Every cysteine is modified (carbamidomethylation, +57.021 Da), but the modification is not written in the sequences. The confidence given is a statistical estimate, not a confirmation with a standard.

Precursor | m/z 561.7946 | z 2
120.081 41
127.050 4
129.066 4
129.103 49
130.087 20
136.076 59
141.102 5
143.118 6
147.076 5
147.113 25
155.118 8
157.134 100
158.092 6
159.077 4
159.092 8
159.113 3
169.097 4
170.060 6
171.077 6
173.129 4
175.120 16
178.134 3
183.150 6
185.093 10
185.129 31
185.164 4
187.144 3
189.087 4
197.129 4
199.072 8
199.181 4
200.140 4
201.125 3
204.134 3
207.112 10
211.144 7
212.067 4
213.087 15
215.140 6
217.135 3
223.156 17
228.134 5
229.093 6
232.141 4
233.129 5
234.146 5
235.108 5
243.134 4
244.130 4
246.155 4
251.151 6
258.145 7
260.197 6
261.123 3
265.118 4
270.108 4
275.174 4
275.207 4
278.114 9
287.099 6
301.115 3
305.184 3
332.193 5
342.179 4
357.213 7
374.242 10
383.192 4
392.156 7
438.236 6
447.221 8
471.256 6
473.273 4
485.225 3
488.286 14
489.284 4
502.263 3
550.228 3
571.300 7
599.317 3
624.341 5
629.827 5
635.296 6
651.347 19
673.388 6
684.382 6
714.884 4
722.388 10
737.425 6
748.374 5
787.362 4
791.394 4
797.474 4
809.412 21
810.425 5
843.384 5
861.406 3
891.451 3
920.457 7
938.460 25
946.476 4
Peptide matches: {"AIESAYNNLK": 0.99}
Modified residues: none | Elemental formula: C49H79N13O17 | Monoisotopic mass: 1121.5717 Da | Mass error: +2.6 ppm | Share of listed intensity explained: 55% | Precursor neutral mass: 1121.575 Da | Order not fixed by the main ion series: A1-I2
Identified fragments:
a2	157.13
immonium Y	136.08
y1-H2O	129.10
b2	185.13
y8	938.46
y1	147.11
y7	809.41
y1-NH3	130.09
y5	651.35
y4	488.29
y3	374.24
internal AY-CO	207.11
y6	722.39
internal YN	278.11
y8-H2O	920.46
y3-NH3	357.21
internal YNN	392.16
internal IE-CO	215.14
y4-NH3	471.26
y2	260.20
b6	635.30
internal NN	229.09
internal AY	235.11
internal NL	228.13
internal NNL	342.18
internal NL-CO	200.14
internal SA	159.08
internal IE	243.13
y7-H2O	791.39
b4-H2O	383.19

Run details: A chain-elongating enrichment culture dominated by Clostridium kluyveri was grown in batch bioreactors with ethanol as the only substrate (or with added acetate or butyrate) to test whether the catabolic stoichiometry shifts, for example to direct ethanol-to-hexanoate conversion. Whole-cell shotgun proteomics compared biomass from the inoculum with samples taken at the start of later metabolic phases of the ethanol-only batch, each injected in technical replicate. Recorded for this sample: organism: Clostridium kluyveri-dominated enrichment culture; material: cell pellet; medium: mineral medium. Enzymatic digestion was performed using trypsin. Note that the data were acquired on Q Exactive with HCD fragmentation.